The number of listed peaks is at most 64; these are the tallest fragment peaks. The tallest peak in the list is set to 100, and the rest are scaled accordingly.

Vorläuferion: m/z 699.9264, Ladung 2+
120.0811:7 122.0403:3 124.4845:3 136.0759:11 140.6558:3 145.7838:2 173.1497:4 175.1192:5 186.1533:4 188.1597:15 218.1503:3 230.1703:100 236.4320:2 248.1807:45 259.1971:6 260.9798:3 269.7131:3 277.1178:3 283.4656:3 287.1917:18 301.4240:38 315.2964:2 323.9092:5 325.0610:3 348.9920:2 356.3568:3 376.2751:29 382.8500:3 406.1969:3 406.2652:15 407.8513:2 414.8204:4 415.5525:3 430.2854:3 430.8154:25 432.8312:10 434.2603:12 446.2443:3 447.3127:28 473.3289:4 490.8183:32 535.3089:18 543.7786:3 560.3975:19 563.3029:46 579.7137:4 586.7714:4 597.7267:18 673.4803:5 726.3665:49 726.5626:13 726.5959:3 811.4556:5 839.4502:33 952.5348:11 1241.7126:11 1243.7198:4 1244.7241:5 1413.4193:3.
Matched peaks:
ion	m/z
cleaved tag	230.1703
b(4)+	726.3665
b(3)+	563.3029
b(5)+	839.4502
y(1)+	376.2751
y(2)+	447.3127
y(3)+	560.3975
b(1)+	287.1917
a(3)+	535.3089
a(2)+	406.2652
b(2)+	434.2603
b(6)+	952.5348
imm(Y)	136.0759
imm(F)	120.0811
a(1)+	259.1971
a(5)+	811.4556
y(4)+	673.4803
y(2)-NH3+	430.2854
FE internal	277.1178
EYI internal	406.1969
Peptide call: (+229.16)-GFEYILAK(+229.16) 0.99
Mods: a TMT 6/10/11-plex tag on the N-terminus and a TMT 6/10/11-plex tag on K8; Calculated monoisotopic mass: 1397.8324 Da; Error: +4.2 ppm; Share of listed intensity explained: 58%; Bonds covered: 7 of 7; From protein: PRELI domain-containing protein 1, mitochondrial (Prelid1, Q8R107); Position in protein: 161-168; Organism: Mus musculus; Neutral mass: 1397.838 Da

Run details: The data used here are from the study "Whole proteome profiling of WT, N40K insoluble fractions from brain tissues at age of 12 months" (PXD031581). The sample originates from Mus musculus. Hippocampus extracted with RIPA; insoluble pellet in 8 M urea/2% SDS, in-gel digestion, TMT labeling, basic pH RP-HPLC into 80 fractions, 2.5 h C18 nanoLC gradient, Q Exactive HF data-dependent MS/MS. Conditions of this sample: run type: fraction series; material: hippocampus; time: 12 months of age; extract: RIPA-insoluble fraction (8 M urea, 2% SDS); tmt mix: wild type and N40K transgenic; fraction: 29. Digestion: trypsin. Setup: Q Exactive HF, HCD.